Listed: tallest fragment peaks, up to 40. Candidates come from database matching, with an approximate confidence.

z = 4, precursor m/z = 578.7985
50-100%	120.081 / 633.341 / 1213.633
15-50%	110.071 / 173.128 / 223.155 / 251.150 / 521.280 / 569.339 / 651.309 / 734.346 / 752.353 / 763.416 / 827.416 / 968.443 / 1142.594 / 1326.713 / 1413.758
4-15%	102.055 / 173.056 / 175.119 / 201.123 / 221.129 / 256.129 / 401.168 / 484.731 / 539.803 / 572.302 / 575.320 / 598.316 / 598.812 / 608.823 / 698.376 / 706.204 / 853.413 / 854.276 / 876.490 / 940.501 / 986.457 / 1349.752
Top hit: HIPSSETFSLATTLGHPM(ox)TIR
Assignment confidence: 99%
Modifications: oxidation on M18; Calculated mass: 2311.1631 Da; Mass error: +0.8 ppm; Backbone bonds with an ion: 12 of 20; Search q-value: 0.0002; Species: Drosophila melanogaster; Measured neutral mass: 2311.165 Da; Residues the ladder does not order: H1-I2, P3-E6, G15-H16, P17-I20
Peak labels:
175.119	y1
633.341	y5
827.416	y7
940.501	y8
521.280	y9^2
1142.594	y10
1213.633	y11
1326.713	y12
1413.758	y13
251.150	b2
651.309	b6
752.353	b7
986.457	b9
569.339	y5-CH4SO
763.416	y7-CH4SO
598.316	y11-H2O^2
598.812	y11-NH3^2
1349.752	y13-CH4SO
698.376	y13-H2O^2
734.346	b7-H2O
968.443	b9-H2O
484.731	b9-H2O^2
223.155	a2
173.128	int(SL-CO)
201.123	int(SL)
401.168	int(PSSE)
102.055	immonium E
110.071	immonium H
120.081	immonium F

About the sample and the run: The sample was obtained from Drosophila melanogaster. Conditions of this sample: strain: w1118; material: sperm from seminal vesicles; time: 7 days old; medium: cornmeal medium. Digest: trypsin. For these measurements the instrument was Q Exactive.